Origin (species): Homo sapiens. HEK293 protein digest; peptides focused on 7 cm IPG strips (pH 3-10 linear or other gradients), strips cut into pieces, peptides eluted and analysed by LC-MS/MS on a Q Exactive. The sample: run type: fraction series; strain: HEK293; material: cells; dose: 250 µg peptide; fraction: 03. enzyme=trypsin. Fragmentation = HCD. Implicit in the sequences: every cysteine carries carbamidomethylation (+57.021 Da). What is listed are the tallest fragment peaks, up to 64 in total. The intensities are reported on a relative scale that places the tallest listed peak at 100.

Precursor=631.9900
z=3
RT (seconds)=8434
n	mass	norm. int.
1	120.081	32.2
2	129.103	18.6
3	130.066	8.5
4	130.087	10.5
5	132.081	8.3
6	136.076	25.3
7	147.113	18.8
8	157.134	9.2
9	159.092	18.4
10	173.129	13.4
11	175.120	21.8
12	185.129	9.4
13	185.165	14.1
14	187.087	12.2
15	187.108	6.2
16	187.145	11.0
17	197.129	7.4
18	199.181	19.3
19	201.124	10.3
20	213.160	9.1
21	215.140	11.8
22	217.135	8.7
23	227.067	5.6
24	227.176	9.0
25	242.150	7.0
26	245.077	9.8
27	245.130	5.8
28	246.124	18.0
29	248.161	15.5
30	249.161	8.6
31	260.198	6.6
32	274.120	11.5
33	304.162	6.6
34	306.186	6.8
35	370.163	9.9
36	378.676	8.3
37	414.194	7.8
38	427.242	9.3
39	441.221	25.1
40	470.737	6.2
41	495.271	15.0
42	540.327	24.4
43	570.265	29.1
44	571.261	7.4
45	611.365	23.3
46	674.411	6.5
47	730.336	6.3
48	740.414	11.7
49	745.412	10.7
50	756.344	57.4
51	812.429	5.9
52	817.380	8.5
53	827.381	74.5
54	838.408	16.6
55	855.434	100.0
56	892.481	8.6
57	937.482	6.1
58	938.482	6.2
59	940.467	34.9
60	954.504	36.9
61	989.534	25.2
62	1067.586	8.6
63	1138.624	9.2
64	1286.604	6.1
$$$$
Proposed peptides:
* (+43.01)-RINLAEDVLAWEHER [0.99]
PTMs: carbamylation on the N-terminus; Matched intensity: 60%; Measured neutral mass: 1892.948 Da
Peaks accounted for: 175.120 = y1, 304.162 = y2, 441.221 = y3, 570.265 = y4, 756.344 = y5, 378.676 = y5++, 827.381 = y6, 414.194 = y6++, 940.467 = y7, 470.737 = y7++, 427.242 = b3, 540.327 = b4, 611.365 = b5, 306.186 = b5++, 740.414 = b6, 855.434 = b7, 954.504 = b8, 1067.586 = b9, 1138.624 = b10, 370.163 = y5-NH3++, 838.408 = b7-NH3, 937.482 = b8-NH3, 157.134 = int LA-CO, 185.129 = int LA, 185.165 = int VL-CO, 213.160 = int VL, 227.067 = int ED-H2O, 245.077 = int ED, 159.092 = W immonium, 938.482 = b8-NH3 M+1